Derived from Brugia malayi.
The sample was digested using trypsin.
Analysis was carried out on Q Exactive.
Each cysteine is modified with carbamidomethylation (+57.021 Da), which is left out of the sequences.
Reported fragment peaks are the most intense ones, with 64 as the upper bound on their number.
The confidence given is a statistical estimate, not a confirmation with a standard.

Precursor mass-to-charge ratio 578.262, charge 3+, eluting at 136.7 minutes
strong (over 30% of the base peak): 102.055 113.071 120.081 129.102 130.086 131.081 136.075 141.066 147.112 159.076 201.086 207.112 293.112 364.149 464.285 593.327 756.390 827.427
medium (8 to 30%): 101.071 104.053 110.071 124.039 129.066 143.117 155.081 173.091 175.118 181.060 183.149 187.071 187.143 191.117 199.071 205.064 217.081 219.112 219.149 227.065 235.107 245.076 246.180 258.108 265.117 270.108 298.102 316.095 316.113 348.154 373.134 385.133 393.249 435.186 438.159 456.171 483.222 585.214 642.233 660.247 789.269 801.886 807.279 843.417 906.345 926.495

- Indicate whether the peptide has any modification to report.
  Yes, specifically oxidation on M8.

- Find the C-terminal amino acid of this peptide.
  Lysine (K).

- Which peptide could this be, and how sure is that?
  #1 GTEDAEGM[+15.9949]VAYEAFVK, high, 99%

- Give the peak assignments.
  {"102.055": "immonium E", "104.053": "immonium M", "120.081": "immonium F", "129.102": "y1-H2O", "130.086": "y1-NH3", "131.081": "a2", "136.075": "immonium Y", "141.066": "b2-H2O", "147.112": "y1", "159.076": "b2", "173.091": "internal AE-CO", "187.071": "internal DA", "191.117": "internal AF-CO", "201.086": "internal AE", "205.064": "internal GM[+15.9949]", "207.112": "internal AY-CO", "217.081": "internal ED-CO", "219.112": "internal AF", "227.065": "internal ED-H2O", "235.107": "internal AY", "245.076": "internal ED", "246.180": "y2", "258.108": "internal AEG", "265.117": "internal YE-CO", "270.108": "b3-H2O", "293.112": "internal YE", "298.102": "internal EDA-H2O", "316.113": "internal EDA", "348.154": "internal EAF", "364.149": "internal AYE", "373.134": "internal DAEG", "385.133": "b4-H2O", "393.249": "y3", "435.186": "internal AYEA", "456.171": "b5-H2O", "464.285": "y4", "585.214": "b6-H2O", "593.327": "y5", "642.233": "b7-H2O", "660.247": "b7", "756.390": "y6", "789.269": "b8-H2O", "807.279": "b8", "827.427": "y7", "906.345": "b9", "926.495": "y8"}

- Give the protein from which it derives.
  BMA-MLC-3 (Bma-mlc-3, A0A4E9F0X4), residues 125 to 140.

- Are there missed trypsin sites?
  Zero.

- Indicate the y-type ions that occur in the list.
  y1, y2, y3, y4, y5, y6, y7 and y8.